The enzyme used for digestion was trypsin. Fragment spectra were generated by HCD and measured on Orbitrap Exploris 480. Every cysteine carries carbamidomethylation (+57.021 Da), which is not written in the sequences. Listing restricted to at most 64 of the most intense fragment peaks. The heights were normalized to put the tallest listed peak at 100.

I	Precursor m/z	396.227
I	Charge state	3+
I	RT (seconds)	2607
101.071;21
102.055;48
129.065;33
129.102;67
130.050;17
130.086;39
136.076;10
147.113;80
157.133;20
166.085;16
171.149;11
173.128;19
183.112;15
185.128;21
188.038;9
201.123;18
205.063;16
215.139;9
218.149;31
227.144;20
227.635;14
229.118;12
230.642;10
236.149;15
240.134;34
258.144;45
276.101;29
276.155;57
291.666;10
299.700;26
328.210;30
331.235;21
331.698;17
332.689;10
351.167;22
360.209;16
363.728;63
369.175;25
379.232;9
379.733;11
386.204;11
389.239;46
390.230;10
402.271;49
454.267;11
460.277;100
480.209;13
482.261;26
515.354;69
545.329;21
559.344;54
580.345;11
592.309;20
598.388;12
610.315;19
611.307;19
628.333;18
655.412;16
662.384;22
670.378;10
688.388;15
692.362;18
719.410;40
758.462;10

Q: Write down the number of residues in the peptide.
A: 10 amino acid residues.

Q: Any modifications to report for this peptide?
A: None.

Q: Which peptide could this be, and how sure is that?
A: QKEIEVAIEK
ID confidence: near certain, 99%

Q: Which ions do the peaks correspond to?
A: 460.277 -> y4, 147.113 -> y1, 129.102 -> y1-H2O, 276.155 -> y2, 559.344 -> y5, 102.055 -> immonium E, 389.239 -> y3, 258.144 -> y2-H2O, 130.086 -> y1-NH3, 240.134 -> b2-NH3, 482.261 -> b4-NH3, 369.175 -> b3-NH3, 101.071 -> a1, 611.307 -> b5-NH3, 610.315 -> b5-H2O, 628.333 -> b5, 688.388 -> y6, 386.204 -> b3, 230.642 -> y4²⁺, 670.378 -> y6-H2O
Likely co-fragmented peptide: AGM[+15.9949]IALAK (2+), giving 129.065 -> b2, 218.149 -> y2, 276.101 -> b3, 331.235 -> y3, 402.271 -> y4, 515.354 -> y5, 719.410 -> y7